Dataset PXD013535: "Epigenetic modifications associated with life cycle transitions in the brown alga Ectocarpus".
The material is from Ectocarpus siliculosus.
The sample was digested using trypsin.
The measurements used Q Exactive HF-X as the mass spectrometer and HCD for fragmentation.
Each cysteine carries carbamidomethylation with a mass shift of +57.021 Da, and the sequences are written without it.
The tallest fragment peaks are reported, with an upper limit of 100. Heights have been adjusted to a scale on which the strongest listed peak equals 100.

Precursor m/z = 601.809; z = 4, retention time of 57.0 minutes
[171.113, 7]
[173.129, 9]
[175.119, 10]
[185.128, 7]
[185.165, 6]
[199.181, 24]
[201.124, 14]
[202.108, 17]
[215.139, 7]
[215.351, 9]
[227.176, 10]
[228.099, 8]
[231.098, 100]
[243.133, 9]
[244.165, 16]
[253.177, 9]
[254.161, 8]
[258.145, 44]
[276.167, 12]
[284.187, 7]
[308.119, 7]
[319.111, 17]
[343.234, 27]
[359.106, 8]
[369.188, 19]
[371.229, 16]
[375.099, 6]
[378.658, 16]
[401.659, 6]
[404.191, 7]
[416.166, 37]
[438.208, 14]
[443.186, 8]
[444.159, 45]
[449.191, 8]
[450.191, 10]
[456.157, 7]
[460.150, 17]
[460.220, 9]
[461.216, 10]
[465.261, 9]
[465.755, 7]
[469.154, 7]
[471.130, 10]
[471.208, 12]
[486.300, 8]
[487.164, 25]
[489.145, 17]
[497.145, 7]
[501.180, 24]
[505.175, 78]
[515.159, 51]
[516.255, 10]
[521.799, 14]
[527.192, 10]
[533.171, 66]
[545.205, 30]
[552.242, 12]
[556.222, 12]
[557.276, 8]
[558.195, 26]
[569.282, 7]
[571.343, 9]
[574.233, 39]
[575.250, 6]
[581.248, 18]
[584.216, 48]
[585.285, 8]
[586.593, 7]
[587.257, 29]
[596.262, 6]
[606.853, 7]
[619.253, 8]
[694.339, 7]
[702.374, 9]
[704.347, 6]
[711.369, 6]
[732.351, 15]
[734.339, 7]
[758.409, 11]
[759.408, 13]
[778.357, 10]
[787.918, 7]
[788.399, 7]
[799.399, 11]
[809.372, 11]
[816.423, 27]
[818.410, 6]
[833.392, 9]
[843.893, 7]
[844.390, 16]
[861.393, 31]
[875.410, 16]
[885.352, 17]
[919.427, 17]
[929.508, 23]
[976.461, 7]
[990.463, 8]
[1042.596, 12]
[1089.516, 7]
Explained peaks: 244.165 y2, 486.300 y4, 702.374 y6, 816.423 y7, 929.508 y8, 465.261 y8++, 1042.596 y9, 521.799 y9++, 571.343 y10++, 606.853 y11++, 799.399 y7-NH3, 552.242 b10-H2O++
Suggested sequence: DGTSIRFDDNAAVIINTDKNPK
Est. probability: 0.90
Modifications: none; Elemental formula: C102H166N30O37; Bonds covered: 8 of 21; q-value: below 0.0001; From protein: 50S ribosomal protein L14 (rpl14, D1J742); Residues: 72-93; Observed mass: 2403.207 Da